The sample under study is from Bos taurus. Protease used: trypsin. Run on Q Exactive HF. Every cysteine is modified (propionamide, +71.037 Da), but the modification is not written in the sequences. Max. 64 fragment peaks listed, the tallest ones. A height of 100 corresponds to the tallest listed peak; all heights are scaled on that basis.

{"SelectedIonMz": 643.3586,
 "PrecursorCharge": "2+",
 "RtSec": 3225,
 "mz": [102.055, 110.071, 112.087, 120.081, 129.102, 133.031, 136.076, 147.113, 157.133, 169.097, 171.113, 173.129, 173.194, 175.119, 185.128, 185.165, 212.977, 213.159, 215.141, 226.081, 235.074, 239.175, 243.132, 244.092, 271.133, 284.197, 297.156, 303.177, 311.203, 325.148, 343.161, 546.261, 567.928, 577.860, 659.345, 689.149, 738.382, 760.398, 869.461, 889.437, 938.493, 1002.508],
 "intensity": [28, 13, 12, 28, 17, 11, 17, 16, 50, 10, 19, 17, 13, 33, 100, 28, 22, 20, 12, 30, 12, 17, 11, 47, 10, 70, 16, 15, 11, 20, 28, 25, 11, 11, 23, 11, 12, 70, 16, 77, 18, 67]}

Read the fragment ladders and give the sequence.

Precursor neutral mass is 1284.703 Da (m/z 643.3586, charge state 2+).

y ions, from the C-terminus, starting at water plus a proton (19.018):
y1 175.119: +156.101 = R
y2 303.177: +128.058 = Q
y4 546.261: +243.084 = perhaps D + Q, or E + N, or G + W (order unknown)
y5 659.345: +113.084 = L/I
y6 760.398: +101.053 = T
y7 889.437: +129.039 = E
y8 1002.508: +113.071 = L/I
The whole peptide (MH+) lies 283.20 above the last y ion, matching a stretch of undetermined residues

b ladder as read from the N-terminus, with a proton (1.007) as the base:
b2 185.128: +184.121 = perhaps A + L/I (order unknown)
b3 284.197: +99.069 = V

Sequence with mass gaps: [gap 184.121]VLETL[gap 243.084]QR. Read L as L or I.

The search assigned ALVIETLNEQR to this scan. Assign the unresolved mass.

AL accounts for the 184.121 gap (calc. 184.121).
NE accounts for the 243.084 gap (calc. 243.086).
Peptide mass: 1284.704 Da (calculated).

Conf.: high, 99%
Assignments:
y1	175.12
y2	303.18
y4	546.26
y5	659.35
y6	760.40
y7	889.44
y8	1002.51
b2	185.13
b3	284.20
a2	157.13
int. LV-CO	185.17
int. LV	213.16
int. TL	215.14
int. NE-H2O	226.08
int. IE	243.13
int. NE	244.09
imm(E)	102.06
imm(R-NH3)	112.09